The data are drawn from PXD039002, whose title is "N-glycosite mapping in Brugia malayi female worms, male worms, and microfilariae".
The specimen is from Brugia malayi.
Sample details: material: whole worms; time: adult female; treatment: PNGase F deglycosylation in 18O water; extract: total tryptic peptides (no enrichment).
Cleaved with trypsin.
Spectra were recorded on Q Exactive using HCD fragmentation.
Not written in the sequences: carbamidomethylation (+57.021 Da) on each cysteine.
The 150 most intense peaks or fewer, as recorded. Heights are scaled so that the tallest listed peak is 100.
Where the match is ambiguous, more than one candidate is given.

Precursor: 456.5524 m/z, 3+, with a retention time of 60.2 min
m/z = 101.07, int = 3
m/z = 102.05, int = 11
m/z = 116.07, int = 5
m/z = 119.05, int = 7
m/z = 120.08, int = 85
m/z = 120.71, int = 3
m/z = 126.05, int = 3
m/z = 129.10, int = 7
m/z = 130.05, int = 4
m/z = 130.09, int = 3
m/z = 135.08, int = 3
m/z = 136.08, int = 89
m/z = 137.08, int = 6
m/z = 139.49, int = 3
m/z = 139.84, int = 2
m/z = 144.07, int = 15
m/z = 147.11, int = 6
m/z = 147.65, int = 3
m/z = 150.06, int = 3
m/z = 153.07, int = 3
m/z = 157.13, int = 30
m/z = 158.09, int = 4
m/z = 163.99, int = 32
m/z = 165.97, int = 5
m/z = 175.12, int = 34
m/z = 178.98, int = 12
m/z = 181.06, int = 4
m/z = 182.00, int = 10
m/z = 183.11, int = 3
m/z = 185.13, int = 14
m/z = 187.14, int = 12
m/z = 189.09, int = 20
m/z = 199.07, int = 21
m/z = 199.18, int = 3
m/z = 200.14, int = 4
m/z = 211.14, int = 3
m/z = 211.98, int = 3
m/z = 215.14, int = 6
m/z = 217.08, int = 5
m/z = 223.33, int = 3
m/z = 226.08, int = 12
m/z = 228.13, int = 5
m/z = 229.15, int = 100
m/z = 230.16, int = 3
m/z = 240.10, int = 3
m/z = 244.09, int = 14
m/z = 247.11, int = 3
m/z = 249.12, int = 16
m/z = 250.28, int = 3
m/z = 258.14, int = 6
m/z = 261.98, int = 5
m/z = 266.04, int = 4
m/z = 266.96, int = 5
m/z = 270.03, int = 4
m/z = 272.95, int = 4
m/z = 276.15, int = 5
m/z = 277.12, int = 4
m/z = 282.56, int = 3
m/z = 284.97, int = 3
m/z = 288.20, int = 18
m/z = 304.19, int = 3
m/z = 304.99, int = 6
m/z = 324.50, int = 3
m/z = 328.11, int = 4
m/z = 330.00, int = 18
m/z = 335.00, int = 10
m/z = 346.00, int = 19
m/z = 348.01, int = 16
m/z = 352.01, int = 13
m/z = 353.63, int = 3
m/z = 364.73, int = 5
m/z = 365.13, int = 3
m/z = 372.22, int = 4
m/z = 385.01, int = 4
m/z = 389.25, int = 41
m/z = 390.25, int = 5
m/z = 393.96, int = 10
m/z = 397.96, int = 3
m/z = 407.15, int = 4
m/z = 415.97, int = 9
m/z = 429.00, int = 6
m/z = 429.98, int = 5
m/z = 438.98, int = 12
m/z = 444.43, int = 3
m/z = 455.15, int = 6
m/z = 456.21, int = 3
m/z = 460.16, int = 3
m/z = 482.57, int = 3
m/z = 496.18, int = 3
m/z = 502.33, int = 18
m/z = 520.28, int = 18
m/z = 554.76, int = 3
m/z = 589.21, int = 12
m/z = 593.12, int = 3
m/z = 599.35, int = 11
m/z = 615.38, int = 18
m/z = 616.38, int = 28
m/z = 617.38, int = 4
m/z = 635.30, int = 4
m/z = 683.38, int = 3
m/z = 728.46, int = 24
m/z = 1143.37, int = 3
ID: DTENEYNITLR
Posterior probability: 99%
PTMs: none
Cleavages seen: 8 of 10
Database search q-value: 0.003
Species: Brugia malayi
Precursor neutral mass: 1366.635 Da
Fragment matches:
E immonium: 102.05
Y immonium: 136.08
Y immonium M+1: 137.08
y1-NH3: 158.09
y1: 175.12
a2: 189.09
b2-H2O: 199.07
b2: 217.08
y2: 288.20
b3-H2O: 328.11
y3-NH3: 372.22
y3: 389.25
y3 M+1: 390.25
int(NEY): 407.15
b4: 460.16
y4: 502.33
b5: 589.21
y5-NH3: 599.35
y5: 616.38
y5 M+1: 617.38